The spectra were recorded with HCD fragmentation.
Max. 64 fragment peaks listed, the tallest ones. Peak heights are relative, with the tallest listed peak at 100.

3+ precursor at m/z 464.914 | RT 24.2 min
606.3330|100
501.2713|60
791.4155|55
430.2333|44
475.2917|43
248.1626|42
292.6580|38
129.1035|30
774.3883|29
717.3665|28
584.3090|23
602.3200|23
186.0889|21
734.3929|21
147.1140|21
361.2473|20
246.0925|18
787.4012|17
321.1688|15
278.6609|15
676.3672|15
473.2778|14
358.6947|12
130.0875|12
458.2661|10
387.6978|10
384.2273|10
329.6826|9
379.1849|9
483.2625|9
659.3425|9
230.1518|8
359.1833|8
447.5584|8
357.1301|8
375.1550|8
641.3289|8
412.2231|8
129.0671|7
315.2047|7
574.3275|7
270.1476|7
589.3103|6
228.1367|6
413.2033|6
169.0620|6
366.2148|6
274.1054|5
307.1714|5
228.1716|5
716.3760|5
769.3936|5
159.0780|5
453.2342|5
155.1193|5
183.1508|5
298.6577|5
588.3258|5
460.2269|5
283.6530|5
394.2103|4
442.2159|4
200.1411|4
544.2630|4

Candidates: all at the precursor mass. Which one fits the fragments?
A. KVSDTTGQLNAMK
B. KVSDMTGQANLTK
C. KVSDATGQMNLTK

C. How many b and y ions match? 4 for A, 7 for B and 14 for C.

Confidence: almost certain
Annotation: 129.1035 (y1-H2O), 130.0875 (y1-NH3), 147.1140 (y1), 159.0780 (internal TG), 186.0889 (internal GQ), 200.1411 (internal NL-CO), 228.1367 (internal NL), 228.1716 (b2), 230.1518 (y2-H2O), 246.0925 (internal MN), 248.1626 (y2), 274.1054 (internal SDA), 292.6580 (b6-H2O^2), 315.2047 (b3), 321.1688 (b7-H2O^2), 358.6947 (y6-H2O^2), 359.1833 (y6-NH3^2), 361.2473 (y3), 375.1550 (internal SDAT), 387.6978 (y7-NH3^2), 412.2231 (b4-H2O), 413.2033 (b4-NH3), 430.2333 (b4), 458.2661 (y4-NH3), 460.2269 (internal MNLT), 473.2778 (a5), 475.2917 (y4), 483.2625 (b5-H2O), 501.2713 (b5), 574.3275 (a6), 584.3090 (b6-H2O), 588.3258 (y5-H2O), 589.3103 (y5-NH3), 602.3200 (b6), 606.3330 (y5), 641.3289 (b7-H2O), 659.3425 (b7), 716.3760 (y6-H2O), 717.3665 (y6-NH3), 734.3929 (y6), 769.3936 (b8-H2O), 774.3883 (y7-NH3), 787.4012 (b8), 791.4155 (y7)